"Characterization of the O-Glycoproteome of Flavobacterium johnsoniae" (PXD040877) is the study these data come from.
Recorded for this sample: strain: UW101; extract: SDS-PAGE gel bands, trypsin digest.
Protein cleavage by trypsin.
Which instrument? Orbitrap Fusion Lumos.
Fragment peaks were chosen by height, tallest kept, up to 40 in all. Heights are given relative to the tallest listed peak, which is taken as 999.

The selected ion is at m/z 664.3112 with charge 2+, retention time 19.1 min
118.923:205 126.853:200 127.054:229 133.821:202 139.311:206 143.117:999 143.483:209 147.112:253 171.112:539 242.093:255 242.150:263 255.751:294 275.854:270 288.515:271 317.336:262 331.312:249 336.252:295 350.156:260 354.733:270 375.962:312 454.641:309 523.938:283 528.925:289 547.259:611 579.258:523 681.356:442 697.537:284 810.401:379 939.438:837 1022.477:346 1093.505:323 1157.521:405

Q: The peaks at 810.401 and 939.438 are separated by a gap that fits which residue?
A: The peaks are 129.037 apart, matching glutamate (E) with residue mass 129.043.

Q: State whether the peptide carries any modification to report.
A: Yes, list oxidation on M4.

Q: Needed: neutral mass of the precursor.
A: 1326.608 Da; that is (m/z − 1.00728) times 2.

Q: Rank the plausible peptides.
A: AVAM[+15.9949]EEEYNKK
Match confidence: high
Lower-ranked matches: nothing close

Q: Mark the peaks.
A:
a2 143.117
y1 147.112
b2 171.112
b3 242.150
y9-64^2 547.259
y9^2 579.258
y5 681.356
y6 810.401
y7 939.438
y8-64 1022.477
y9 1157.521